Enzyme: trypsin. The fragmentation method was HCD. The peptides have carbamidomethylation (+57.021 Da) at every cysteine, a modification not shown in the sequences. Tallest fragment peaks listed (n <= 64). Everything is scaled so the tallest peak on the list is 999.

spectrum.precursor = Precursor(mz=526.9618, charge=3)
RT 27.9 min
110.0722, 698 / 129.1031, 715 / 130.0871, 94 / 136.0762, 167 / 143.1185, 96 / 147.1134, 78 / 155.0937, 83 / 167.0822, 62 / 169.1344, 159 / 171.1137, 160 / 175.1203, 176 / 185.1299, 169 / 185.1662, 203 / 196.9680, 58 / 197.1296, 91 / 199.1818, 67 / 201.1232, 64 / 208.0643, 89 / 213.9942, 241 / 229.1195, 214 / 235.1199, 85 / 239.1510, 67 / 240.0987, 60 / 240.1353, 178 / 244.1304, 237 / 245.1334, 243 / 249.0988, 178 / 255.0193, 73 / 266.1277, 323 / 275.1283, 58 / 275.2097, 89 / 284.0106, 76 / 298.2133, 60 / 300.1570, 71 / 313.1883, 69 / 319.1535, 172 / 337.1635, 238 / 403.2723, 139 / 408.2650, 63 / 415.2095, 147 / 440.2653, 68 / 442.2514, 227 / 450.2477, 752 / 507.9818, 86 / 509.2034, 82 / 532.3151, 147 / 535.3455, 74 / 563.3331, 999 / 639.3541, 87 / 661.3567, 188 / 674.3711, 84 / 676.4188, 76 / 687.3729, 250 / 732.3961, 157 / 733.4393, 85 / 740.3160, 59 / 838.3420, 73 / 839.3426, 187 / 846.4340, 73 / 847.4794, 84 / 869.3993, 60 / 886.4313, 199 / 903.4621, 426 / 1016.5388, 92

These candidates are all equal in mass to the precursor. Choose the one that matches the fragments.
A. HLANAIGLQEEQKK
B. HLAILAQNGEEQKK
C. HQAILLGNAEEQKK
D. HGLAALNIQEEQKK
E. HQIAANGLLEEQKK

Final answer: C, HQAILLGNAEEQKK. b and y ions with a match: 5 for A, 5 for B, 16 for C, 8 for D and 7 for E.

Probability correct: 0.99
Peaks accounted for:
b5: 563.3331
b4: 450.2477
y1-H2O: 129.1031
immonium H: 110.0722
y8: 903.4621
b2: 266.1277
b3: 337.1635
y8-NH3: 886.4313
y5: 661.3567
b2-NH3: 249.0988
b3-H2O: 319.1535
int(AI): 185.1299
int(LG): 171.1137
y6: 732.3961
y7-NH3^2: 415.2095
y4: 532.3151
y3: 403.2723
int(LG-CO): 143.1185
y1-NH3: 130.0871
y9: 1016.5388
y2: 275.2097
b7: 733.4393
b8: 847.4794
y1: 147.1134
b6: 676.4188
y7: 846.4340
int(QAI): 313.1883
int(AIL): 298.2133